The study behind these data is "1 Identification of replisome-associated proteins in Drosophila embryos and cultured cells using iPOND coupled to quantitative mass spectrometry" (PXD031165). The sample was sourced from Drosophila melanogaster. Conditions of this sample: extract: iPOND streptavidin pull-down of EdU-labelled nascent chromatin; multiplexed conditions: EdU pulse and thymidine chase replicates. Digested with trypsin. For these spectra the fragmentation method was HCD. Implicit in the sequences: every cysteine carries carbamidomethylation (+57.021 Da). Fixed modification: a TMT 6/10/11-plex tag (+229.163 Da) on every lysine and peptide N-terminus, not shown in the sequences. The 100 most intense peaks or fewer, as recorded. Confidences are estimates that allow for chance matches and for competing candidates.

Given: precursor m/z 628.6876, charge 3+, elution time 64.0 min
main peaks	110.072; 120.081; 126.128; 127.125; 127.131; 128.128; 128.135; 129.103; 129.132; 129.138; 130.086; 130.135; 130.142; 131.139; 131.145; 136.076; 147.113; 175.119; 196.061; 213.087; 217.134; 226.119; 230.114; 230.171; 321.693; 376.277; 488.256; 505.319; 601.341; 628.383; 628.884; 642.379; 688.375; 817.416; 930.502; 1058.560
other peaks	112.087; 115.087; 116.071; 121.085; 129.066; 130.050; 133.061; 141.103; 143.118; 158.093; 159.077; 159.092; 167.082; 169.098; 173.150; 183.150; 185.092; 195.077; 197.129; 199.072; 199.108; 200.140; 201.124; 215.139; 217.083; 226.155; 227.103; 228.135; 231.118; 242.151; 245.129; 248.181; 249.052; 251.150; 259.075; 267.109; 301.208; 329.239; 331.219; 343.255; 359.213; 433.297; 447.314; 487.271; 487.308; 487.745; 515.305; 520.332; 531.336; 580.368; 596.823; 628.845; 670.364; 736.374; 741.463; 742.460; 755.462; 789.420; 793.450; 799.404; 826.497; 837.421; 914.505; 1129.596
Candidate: EELSELQAIHEK
Estimated confidence: 0.99
Modifications: only the fixed ones
Molecular formula: C77[13C]8H140N18[15N]2O27
Calculated monoisotopic mass: 1883.0406 Da
Mass error: +0.2 ppm
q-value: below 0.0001
Annotation: 376.277 y1 +K, 505.319 y2 +E, 642.379 y3 +H, 321.693 y3 2+, 755.462 y4 +I, 826.497 y5 +A, 359.213 b1 +E, 488.256 b2 +E, 601.341 b3 +L, 688.375 b4 +S, 817.416 b5 +E, 930.502 b6 +L, 1058.560 b7 +Q, 1129.596 b8 +A, 487.308 y2-H2O, 670.364 b4-H2O, 799.404 b5-H2O, 331.219 a1, 789.420 a5, 110.072 immonium H, 230.171 intact tag, 126.128 reporter, 127.125 reporter, 127.131 reporter, 128.128 reporter, 128.135 reporter, 129.132 reporter, 129.138 reporter, 130.135 reporter, 130.142 reporter, 131.139 reporter, 131.145 reporter